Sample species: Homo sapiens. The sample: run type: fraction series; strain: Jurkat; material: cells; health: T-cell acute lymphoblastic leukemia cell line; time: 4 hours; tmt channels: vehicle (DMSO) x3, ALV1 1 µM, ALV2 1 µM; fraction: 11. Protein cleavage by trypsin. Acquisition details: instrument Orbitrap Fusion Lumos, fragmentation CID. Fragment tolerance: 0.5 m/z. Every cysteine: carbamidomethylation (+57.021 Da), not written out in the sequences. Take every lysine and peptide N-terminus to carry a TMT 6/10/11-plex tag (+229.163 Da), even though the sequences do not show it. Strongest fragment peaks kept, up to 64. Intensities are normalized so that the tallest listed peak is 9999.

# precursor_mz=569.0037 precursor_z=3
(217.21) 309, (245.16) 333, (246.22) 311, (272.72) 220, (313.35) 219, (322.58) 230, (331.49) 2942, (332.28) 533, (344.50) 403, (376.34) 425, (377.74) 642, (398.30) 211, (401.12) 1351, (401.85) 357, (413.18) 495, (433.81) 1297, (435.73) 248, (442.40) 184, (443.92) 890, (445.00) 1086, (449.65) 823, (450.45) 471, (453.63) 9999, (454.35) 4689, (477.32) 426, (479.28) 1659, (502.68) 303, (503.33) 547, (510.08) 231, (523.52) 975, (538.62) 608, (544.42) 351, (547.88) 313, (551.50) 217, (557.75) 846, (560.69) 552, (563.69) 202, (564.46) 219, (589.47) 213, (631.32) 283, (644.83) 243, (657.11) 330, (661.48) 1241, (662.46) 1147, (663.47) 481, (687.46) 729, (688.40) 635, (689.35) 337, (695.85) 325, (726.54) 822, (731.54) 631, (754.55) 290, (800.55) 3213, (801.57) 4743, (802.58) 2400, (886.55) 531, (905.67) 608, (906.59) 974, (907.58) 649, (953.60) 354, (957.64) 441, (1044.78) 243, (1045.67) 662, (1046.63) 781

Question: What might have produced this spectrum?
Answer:
1. SQEIIPFPSTK (98%)

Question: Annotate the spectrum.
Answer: y4++ 331.49, y1 376.34, b5++ 401.12, b6++ 449.65, y6++ 453.63, y2 477.32, y7++ 510.08, y8-H2O++ or y8-NH3++ 557.75, y3 564.46, y4 661.48, b4 687.46, b5 800.55, y6 905.67, b7 1044.78

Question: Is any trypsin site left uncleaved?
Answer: No.

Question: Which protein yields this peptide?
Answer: Tyrosyl-DNA phosphodiesterase 2 (TDP2, O95551), residues 193 to 203.

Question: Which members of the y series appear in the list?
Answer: y1, y2, y3, y4, y6 and y7.

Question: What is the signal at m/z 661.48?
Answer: m/z: 661.48 | Ion: y4 | Description: the last 4 residues (PSTK), charge 1+